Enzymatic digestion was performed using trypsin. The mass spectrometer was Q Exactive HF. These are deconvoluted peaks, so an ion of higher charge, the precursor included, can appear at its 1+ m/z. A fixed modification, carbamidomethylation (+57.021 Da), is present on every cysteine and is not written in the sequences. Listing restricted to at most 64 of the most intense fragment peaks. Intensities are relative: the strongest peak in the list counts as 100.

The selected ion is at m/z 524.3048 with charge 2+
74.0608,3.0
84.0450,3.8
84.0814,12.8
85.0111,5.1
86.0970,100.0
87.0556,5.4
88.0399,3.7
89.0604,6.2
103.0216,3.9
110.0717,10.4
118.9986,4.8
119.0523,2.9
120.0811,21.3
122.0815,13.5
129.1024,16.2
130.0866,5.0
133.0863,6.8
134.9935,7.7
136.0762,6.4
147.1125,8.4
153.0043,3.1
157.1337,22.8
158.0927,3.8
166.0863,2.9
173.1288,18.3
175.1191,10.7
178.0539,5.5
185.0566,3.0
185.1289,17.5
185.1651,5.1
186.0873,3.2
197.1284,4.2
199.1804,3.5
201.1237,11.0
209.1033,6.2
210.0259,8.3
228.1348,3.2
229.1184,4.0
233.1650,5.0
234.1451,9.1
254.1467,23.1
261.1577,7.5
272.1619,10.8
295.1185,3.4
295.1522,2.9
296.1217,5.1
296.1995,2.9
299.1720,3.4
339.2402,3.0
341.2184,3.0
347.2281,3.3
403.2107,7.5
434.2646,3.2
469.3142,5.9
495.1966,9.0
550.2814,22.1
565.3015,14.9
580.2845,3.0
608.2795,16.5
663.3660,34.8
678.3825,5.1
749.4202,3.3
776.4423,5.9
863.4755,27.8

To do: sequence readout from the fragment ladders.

The neutral mass calculated from the precursor m/z 524.3048 and charge 2+ is 1046.595 Da.

y series from the C-terminal end, starting value H2O + H+ (19.018):
y1 175.1191: +156.1013 = R
y3 403.2107: +228.0916 = a gap, perhaps D + L/I, or E + V, or M + P, or N + N
y4 550.2814: +147.0707 = F
y5 663.3660: +113.0846 = L/I
y7 863.4755: +200.1095 = a gap, perhaps L/I + S, or T + V
Interval from the last y ion to the full peptide (MH+): 184.13 = a gap, perhaps A + L/I

b series read N-terminus first; origin at a proton (1.007):
b2 185.1289: +184.1216 = a gap, perhaps A + L/I
b3 272.1619: +87.0330 = S
b? 776.4423: +504.2804 = a stretch of undetermined residues
(MH+ - H2O) less the final b ion: 253.15 = a gap, perhaps P + R

Across the two ladders, b 272.1619 to the complement of y 663.3660: 113.08 = L/I
Across the two ladders, b 776.4423 to the complement of y 403.2107: 131.04 = M
Across the two ladders, b 776.4423 to the complement of y 175.1191: 97.05 = P

Reading, N- to C-terminus: [184.1216]SLLFMPR (unresolved stretches are given as masses). Any L could be I.

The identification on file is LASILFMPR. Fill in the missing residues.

184.1216 = LA (calculated 184.121)
The peptide's calculated mass is 1046.595 Da.

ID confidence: 99%
Peaks accounted for: imm(L/I) at 86.0970 | y5 at 663.3660 | y7 at 863.4755 | b3-H2O at 254.1467 | a2 at 157.1337 | y4 at 550.2814 | imm(F) at 120.0811 | int. SI-CO at 173.1288 | b2 at 185.1289 | int. SI at 201.1237 | b3 at 272.1619 | y1 at 175.1191 | y3 at 403.2107 | int. LF at 261.1577 | b7 at 776.4423 | int. LF-CO at 233.1650 | y1-NH3 at 158.0927